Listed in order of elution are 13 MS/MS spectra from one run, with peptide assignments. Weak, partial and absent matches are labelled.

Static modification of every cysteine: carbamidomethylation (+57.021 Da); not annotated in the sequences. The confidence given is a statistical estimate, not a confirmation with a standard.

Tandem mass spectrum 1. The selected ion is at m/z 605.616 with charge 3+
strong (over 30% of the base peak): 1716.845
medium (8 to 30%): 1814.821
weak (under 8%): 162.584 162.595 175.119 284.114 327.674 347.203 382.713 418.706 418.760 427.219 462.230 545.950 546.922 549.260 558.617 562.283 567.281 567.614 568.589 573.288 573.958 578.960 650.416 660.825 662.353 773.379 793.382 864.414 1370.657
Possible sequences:
#1 RRTGS(+79.97)NAQAMLSDTAR: leaning, 65%
#2 RRT(+79.97)GSNAQAMLSDTAR: doubtful, 35%
Assignments, taking the likeliest candidate: y1 at 175.12, b6-H3PO4(2+) at 327.67, y3 at 347.20, b8-H3PO4(2+) at 427.22, y4 at 462.23, y5 at 549.26, y6 at 662.35, y7 at 793.38, y8 at 864.41, b13-H3PO4 at 1370.66, precursor at 1814.82

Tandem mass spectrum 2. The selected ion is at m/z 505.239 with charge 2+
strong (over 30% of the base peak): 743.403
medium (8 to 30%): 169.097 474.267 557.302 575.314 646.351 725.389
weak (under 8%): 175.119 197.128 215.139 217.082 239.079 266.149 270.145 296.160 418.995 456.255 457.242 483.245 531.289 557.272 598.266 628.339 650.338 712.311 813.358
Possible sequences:
#1 S(+79.97)VPATPTTR: confident, 99%
Calculated monoisotopic mass: 1008.4641 Da | Intensity explained: 90% | Order not shown by the fragments: S1-V2, P6-T8
Assignments: b2-H3PO4 at 169.10, y1 at 175.12, internal-VP at 197.13, a2 at 239.08, b3-H3PO4 at 266.15, internal-PAT at 270.15, precursor-H3PO4(2+) at 456.26, y4-NH3 at 457.24, y4 at 474.27, y5-H2O at 557.30, y5 at 575.31, y6-H2O at 628.34, y6 at 646.35, y7-H2O at 725.39, y7 at 743.40

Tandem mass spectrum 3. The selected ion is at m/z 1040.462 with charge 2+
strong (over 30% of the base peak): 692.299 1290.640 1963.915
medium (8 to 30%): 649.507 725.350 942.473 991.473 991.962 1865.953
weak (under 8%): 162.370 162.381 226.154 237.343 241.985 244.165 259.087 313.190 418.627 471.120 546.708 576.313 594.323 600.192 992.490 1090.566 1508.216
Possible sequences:
#1 AEERPAAPGLSQT(+79.97)PPSS(+79.97)PK: doubtful, 30%
#2 AEERPAAPGLS(+79.97)QTPPSS(+79.97)PK: doubtful, 20%
#3 AEERPAAPGLSQT(+79.97)PPS(+79.97)SPK: doubtful, 5%
Assignments, taking the likeliest candidate: y2-H2O at 226.15, y2 at 244.17, y3-H3PO4 at 313.19, y6-H3PO4 at 594.32, y6 at 692.30, b7 at 725.35, precursor-H3PO4(2+) at 991.47, b13-H3PO4 at 1290.64

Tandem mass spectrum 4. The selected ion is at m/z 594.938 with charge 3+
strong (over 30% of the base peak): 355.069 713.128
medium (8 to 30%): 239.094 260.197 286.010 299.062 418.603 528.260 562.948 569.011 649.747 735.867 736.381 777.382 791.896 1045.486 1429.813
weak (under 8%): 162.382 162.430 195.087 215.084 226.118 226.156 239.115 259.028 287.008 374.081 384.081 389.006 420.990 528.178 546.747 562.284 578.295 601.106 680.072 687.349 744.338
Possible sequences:
#1 MT(+79.97)PSKIHMQEMELK: fairly confident, 90%
Calculated monoisotopic mass: 1781.7916 Da | Intensity explained: 13% | Order not shown by the fragments: M1-P3, S4-I6, H7-M8, Q9-E12, L13-K14
Assignments: b2-H3PO4 at 215.08, y2 at 260.20, precursor-H3PO4(3+) at 562.28, y11(2+) at 687.35, y6 at 777.38, y8 at 1045.49

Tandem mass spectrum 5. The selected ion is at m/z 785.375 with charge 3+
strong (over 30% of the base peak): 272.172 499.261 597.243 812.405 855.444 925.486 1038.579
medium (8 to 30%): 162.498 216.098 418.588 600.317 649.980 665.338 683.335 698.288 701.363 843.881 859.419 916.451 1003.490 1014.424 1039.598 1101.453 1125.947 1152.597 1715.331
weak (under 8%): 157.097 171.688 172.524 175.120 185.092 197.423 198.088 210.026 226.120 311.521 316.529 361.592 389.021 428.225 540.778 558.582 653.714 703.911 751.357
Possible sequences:
#1 VAAHTANFLLNTSGGTTTPASS(+79.97)R: tentative, 50%
#2 VAAHTANFLLNTSGGTTTPAS(+79.97)SR: tentative, 50%
Assignments, taking the likeliest candidate: y1 at 175.12, internal-NT-H2O at 198.09, internal-NT at 216.10, y5-H3PO4 at 499.26, y5 at 597.24, y6-H3PO4 at 600.32, b7 at 665.34, y6 at 698.29, y7-H3PO4 at 701.36, b8 at 812.41, y9-H3PO4 at 859.42, y10-H3PO4 at 916.45, b9 at 925.49, y11-H3PO4 at 1003.49, y10 at 1014.42, b10 at 1038.58, y11 at 1101.45, b11 at 1152.60

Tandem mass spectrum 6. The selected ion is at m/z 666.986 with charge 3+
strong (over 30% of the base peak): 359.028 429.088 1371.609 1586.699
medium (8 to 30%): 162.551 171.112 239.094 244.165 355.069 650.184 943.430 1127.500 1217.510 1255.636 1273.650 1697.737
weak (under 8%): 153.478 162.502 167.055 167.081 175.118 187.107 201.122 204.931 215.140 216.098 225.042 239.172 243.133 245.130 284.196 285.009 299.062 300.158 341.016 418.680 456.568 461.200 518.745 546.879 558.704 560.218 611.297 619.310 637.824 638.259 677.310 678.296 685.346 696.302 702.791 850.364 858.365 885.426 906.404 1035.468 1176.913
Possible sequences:
#1 LGLETNPFTDSKSPTS(+79.97)PK: tentative, 50%
#2 LGLETNPFTDSKS(+79.97)PTSPK: doubtful, 30%
#3 LGLETNPFTDSKSPT(+79.97)SPK: doubtful, 5%
Assignments, taking the likeliest candidate: b2 at 171.11, internal-LE-CO at 215.14, internal-TN at 216.10, internal-LE at 243.13, y2 at 244.17, internal-PF at 245.13, b3 at 284.20, internal-PFTD at 461.20, b6-NH3 at 611.30, y12-H2O(2+) at 677.31, y6-H2O at 678.30, y6 at 696.30, y15(2+) at 858.37, y16-NH3(2+) at 906.40, y17(2+) at 943.43, y10 at 1127.50, y12-H3PO4 at 1273.65, y12 at 1371.61, y14 at 1586.70, y15-H2O at 1697.74

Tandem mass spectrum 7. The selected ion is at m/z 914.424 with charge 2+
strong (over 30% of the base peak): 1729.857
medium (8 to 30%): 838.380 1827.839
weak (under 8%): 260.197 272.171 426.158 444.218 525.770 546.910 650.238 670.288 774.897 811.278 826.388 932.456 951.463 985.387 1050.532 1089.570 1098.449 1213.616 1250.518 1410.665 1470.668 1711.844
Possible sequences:
#1 (+42.01)-AS(+79.97)GGESKNDDLSTAILK: leaning, 65%
#2 (+42.01)-ASGGES(+79.97)KNDDLSTAILK: doubtful, 25%
Assignments, taking the likeliest candidate: y2 at 260.20, b5-H3PO4 at 426.16, b10-H3PO4 at 985.39, y10 at 1089.57, b11-H3PO4 at 1098.45, b15-H3PO4 at 1470.67, precursor at 1827.84

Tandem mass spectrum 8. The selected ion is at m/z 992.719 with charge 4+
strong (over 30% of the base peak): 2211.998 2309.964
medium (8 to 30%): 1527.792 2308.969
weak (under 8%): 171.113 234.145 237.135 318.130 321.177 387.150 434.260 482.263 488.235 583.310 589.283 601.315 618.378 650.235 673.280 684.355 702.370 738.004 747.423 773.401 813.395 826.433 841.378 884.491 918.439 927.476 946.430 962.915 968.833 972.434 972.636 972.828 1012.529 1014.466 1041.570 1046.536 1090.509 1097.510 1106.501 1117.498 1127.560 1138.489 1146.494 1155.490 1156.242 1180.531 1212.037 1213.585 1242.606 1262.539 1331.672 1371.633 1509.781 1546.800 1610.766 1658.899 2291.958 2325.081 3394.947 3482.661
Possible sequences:
#1 AVSETLTESKPTSITLPSSDSQAS(+79.97)VEDDQHEALLSSK: confident, 99%
Calculated monoisotopic mass: 3966.8471 Da | Intensity explained: 77% | Order not shown by the fragments: A1-V2, S3-T5, E8-S9, P11-S13, P17-V25, A32-L33, S36-K37
Assignments: b2 at 171.11, y2 at 234.15, internal-SET at 318.13, y3 at 321.18, internal-PSSD at 387.15, y4 at 434.26, b5 at 488.24, b6-H2O at 583.31, b6 at 601.32, y6 at 618.38, b7-H2O at 684.36, b7 at 702.37, y7 at 747.42, b15(2+) at 773.40, b8-H2O at 813.40, y8 at 884.49, b9 at 918.44, y9 at 1012.53, y19-H3PO4(2+) at 1014.47, b10 at 1046.54, y21-H3PO4(2+) at 1106.50, b31(3+) at 1117.50, y10 at 1127.56, y21-H2O(2+) at 1146.49, y21(2+) at 1155.49, y22(2+) at 1212.04, y23-H3PO4(2+) at 1213.59, y11 at 1242.61, y23(2+) at 1262.54, b13 at 1331.67, y12 at 1371.63, b15-H2O at 1527.79, y15-H3PO4 at 1610.77, b16 at 1658.90, y21-H3PO4 at 2212.00, y21-H2O at 2291.96, y21 at 2309.96, y22-H3PO4 at 2325.08

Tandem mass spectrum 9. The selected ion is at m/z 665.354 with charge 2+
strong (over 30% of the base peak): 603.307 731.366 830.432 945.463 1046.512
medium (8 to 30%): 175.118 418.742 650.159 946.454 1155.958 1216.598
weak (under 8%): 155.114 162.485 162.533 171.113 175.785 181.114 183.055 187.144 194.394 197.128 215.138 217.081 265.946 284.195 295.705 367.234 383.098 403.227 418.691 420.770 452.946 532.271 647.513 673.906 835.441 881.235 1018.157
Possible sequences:
#1 LGLTDVQAELDR: confident, 99%
Calculated monoisotopic mass: 1328.6936 Da | Intensity explained: 73% | Order not shown by the fragments: L10-D11
Assignments: b2 at 171.11, y1 at 175.12, internal-LT-CO at 187.14, internal-LT-H2O at 197.13, internal-LT at 215.14, internal-TD at 217.08, b3 at 284.20, b4-H2O at 367.23, y3 at 403.23, y4 at 532.27, y5 at 603.31, y6 at 731.37, y7 at 830.43, y8 at 945.46, y9 at 1046.51, y11 at 1216.60

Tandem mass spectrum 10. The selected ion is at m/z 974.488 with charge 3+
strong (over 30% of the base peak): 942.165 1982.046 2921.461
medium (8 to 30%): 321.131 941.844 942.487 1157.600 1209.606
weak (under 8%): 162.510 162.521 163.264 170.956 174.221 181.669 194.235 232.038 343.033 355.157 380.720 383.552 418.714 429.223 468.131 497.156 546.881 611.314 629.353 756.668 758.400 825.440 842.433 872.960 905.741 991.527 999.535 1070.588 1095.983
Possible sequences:
#1 AKGS(+79.97)QSSTLPAKGQETLSAQLEGFLHR: doubtful, 20%
#2 AKGSQSS(+79.97)TLPAKGQETLSAQLEGFLHR: doubtful, 20%
#3 AKGSQS(+79.97)STLPAKGQETLSAQLEGFLHR: doubtful, 20%
Assignments, taking the likeliest candidate: internal-PAKGQE at 611.31, y5 at 629.35, y6 at 758.40, b9-H3PO4 at 842.43, y18(2+) at 991.53, y8 at 999.54, y9 at 1070.59, y10 at 1157.60, y18 at 1982.05, precursor at 2921.46

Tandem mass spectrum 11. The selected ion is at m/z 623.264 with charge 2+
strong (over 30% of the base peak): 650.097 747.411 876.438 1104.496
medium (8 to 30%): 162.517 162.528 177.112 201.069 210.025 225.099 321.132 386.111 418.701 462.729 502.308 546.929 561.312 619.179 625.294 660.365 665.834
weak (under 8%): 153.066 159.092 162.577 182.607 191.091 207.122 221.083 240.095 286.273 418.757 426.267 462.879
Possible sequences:
#1 AS(+79.97)MESVDLWK: fairly confident, 90%
Calculated monoisotopic mass: 1244.5148 Da | Intensity explained: 26% | Order not shown by the fragments: A1-M3, D7-K10
Assignments: imm. W at 159.09, y4 at 561.31, y5 at 660.37, y6 at 747.41, y7 at 876.44

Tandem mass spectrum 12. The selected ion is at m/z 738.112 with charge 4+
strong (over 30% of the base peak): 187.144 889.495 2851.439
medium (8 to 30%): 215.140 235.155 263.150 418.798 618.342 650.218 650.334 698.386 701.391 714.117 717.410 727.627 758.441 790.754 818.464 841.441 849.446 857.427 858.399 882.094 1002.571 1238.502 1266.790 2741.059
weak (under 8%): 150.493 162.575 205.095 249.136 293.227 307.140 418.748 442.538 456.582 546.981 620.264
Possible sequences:
#1 TLS(+79.97)TSGES(+79.97)LYHVLGVDKLATVDDIKK: doubtful, 15%
#2 TLS(+79.97)TS(+79.97)GESLYHVLGVDKLATVDDIKK: doubtful, 15%
#3 TLSTS(+79.97)GES(+79.97)LYHVLGVDKLATVDDIKK: doubtful, 10%
#4 TLS(+79.97)T(+79.97)SGESLYHVLGVDKLATVDDIKK: doubtful, 10%
Assignments, taking the likeliest candidate: a2 at 187.14, b2 at 215.14, y5 at 618.34, y13(2+) at 701.39, y6 at 717.41, y7 at 818.46, y8 at 889.50, y9 at 1002.57, b11-H3PO4 at 1238.50

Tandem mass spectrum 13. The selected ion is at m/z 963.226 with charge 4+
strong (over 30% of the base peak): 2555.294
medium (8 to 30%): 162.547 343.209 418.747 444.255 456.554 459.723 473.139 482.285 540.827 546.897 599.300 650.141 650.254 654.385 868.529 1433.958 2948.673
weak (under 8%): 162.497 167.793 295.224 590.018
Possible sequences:
#1 TRPVLVESVVVLEEEDETTKATEPS(+79.97)LPS(+79.97)PLTPAR: tentative, 55%
Assignments: y3 at 343.21, y4 at 444.26, y8(2+) at 459.72, b9-H2O(2+) at 482.29, b10(2+) at 540.83, y11-H3PO4(2+) at 599.30, y6 at 654.39, b23 at 2555.29

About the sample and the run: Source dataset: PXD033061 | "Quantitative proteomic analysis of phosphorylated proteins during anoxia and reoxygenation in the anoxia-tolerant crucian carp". The sample comes from Carassius carassius. Experimental condition: material: brain; extract: phosphopeptides (TiO2 enrichment). Enzyme: trypsin. Which instrument? Q Exactive.